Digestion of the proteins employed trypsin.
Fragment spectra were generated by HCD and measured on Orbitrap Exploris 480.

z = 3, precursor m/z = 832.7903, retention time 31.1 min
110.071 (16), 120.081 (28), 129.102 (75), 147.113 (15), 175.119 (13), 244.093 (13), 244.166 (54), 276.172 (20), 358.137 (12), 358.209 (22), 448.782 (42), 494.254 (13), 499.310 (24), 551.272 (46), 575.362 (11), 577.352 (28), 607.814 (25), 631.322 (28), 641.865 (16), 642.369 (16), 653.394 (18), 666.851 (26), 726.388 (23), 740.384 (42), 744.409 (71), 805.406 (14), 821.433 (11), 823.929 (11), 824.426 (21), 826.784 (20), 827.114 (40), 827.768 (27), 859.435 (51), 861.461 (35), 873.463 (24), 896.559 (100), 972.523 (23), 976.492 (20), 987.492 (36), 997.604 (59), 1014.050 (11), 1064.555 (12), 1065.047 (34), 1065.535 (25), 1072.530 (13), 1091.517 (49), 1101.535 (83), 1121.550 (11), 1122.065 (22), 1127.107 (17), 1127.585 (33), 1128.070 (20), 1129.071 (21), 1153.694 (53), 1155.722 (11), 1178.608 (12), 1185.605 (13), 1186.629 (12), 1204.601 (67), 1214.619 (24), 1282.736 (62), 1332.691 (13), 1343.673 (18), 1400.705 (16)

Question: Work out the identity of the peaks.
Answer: 147.113 y_1; 244.166 y_2; 358.209 y_3; 896.559 y_8; 448.782 y_8(2+); 997.604 y_9; 499.310 y_9(2+); 1153.694 y_11; 577.352 y_11(2+); 1282.736 y_12; 641.865 y_12(2+); 631.322 b_5; 744.409 b_6; 859.435 b_7; 987.492 b_8; 494.254 b_8(2+); 1101.535 b_9; 551.272 b_9(2+); 1214.619 b_10; 607.814 b_10(2+); 1343.673 b_11; 1127.107 b_20(2+); 129.102 y_1-H2O; 1186.629 a_10; 826.784 parent-H2O(3+); 827.114 parent-NH3(3+); 244.093 internal DQ; 358.137 internal DQN; 642.369 y_12(2+) 13C

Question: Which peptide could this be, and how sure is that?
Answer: ERMTLIDQNIEGVTPSKLINPK
Assignment confidence: near certain, 99%